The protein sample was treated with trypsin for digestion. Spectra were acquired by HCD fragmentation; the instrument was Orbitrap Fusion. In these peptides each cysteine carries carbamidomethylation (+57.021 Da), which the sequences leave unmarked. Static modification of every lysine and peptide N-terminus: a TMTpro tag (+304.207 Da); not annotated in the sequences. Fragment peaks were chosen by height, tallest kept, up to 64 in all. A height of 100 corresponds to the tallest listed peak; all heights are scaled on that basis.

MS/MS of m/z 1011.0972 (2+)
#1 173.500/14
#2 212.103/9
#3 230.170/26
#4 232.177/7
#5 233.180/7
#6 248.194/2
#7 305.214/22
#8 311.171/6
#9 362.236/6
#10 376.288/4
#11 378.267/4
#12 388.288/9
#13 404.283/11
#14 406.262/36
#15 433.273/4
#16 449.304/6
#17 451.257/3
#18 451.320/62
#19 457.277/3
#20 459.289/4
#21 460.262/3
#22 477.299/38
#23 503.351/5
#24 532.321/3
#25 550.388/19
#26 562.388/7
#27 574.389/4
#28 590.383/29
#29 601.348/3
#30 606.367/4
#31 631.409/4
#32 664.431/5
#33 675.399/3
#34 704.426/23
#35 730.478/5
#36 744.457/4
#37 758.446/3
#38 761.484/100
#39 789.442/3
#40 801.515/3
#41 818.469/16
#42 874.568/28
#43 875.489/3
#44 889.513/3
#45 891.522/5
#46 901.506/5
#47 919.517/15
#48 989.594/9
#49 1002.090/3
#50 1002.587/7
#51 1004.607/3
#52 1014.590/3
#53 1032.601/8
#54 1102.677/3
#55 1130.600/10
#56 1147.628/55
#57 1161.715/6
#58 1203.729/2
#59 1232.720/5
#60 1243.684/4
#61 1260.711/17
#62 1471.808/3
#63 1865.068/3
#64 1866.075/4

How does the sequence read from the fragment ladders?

At charge 2+, a precursor m/z of 1011.0972 gives a neutral mass of 2020.180 Da.

y series read C-terminus first; origin at water plus a proton (19.018):
y1 451.320: +432.302 = K(+304.21)
y2 550.388: +99.068 = V
y3 664.431: +114.043 = N
y4 761.484: +97.053 = P
y5 874.568: +113.084 = L/I
y6 989.594: +115.026 = D
y7 1102.677: +113.083 = L/I
y8 1203.729: +101.052 = T
Subtracting the last y ion from MH+: 817.46 = a gap (residues unknown)

The b ladder begins at 1.007 (a proton) and is read from the N-terminus:
b1 406.262: +405.255 = T with the terminal +304.21
b2 477.299: +71.037 = A
b3 590.383: +113.084 = L/I
b4 704.426: +114.043 = N
b5 818.469: +114.043 = N
b6 919.517: +101.048 = T
b7 1032.601: +113.084 = L/I
b8 1147.628: +115.027 = D
b9 1260.711: +113.083 = L/I
b11 1471.808: +211.097 = tentatively N + P, order unknown
From: last b ion; to: whole peptide (MH+ - H2O); difference: 531.37 = tentatively K(+304.21) + V, order unknown

Matched peptide: TALNNTLDLPNVK. Calculated mass: 2020.181 Da. Caveat: nothing in these steps tells L from I.

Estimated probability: 99%
Interpreted peaks:
212.103 → PN internal
305.214 → intact tag
311.171 → PNV internal
378.267 → a1+
406.262 → b1+
449.304 → a2+
451.320 → y1+
459.289 → b2-H2O+
477.299 → b2+
550.388 → y2+
562.388 → a3+
590.383 → b3+
664.431 → y3+
704.426 → b4+
744.457 → y4-NH3+
761.484 → y4+
818.469 → b5+
874.568 → y5+
891.522 → a6+
901.506 → b6-H2O+
919.517 → b6+
989.594 → y6+
1002.090 → precursor-H2O++
1002.587 → precursor-NH3++
1004.607 → a7+
1014.590 → b7-H2O+
1032.601 → b7+
1102.677 → y7+
1130.600 → b8-NH3+
1147.628 → b8+
1203.729 → y8+
1232.720 → a9+
1243.684 → b9-NH3+
1260.711 → b9+
1471.808 → b11+